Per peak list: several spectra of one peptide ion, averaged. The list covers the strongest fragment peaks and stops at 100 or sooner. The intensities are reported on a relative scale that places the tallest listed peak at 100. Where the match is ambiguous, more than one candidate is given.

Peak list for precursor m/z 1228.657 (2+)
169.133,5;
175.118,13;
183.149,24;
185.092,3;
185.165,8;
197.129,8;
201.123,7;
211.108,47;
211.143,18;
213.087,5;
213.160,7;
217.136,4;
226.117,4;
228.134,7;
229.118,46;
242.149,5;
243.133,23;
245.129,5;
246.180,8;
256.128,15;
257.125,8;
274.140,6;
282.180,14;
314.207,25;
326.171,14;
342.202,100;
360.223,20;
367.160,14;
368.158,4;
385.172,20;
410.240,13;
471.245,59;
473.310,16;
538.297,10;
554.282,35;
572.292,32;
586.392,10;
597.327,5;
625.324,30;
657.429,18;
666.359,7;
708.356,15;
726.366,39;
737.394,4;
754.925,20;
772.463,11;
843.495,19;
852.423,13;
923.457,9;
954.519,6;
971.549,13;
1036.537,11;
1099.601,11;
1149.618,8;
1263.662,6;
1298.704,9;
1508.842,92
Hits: {"M(+15.99)SVIETATVPLAQQQADALLNVK": 0.99}
Modifications: oxidation on M1
Elemental formula: C106H182N28O36S
Monoisotopic mass: 2455.2992 Da
Explained intensity: 41%
From protein: Oligopeptide transport ATP-binding protein OppD (oppD, P76027)
Position in protein: 1-23
Organism: Escherichia coli
Stretches of unproven order: M1-V9, P10-L11, A12-Q13, V22-K23
Marked peaks: y2 (246.180); y3 (360.223); y4 (473.310); y5 (586.392); y6 (657.429); y7 (772.463); y8 (843.495); y9 (971.549); y10 (1099.601); y12 (1298.704); y14 (1508.842); y14^2+ (754.925); y9-17 (954.519); internal-TAT-18 (256.128); internal-TAT (274.140); internal-PLA (282.180); internal-VIE (342.202); internal-PLAQ (410.240); internal-PLAQQ (538.297); internal-PLAQQQ (666.359)

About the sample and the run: The sample was obtained from Escherichia coli. The fragmentation method was HCD.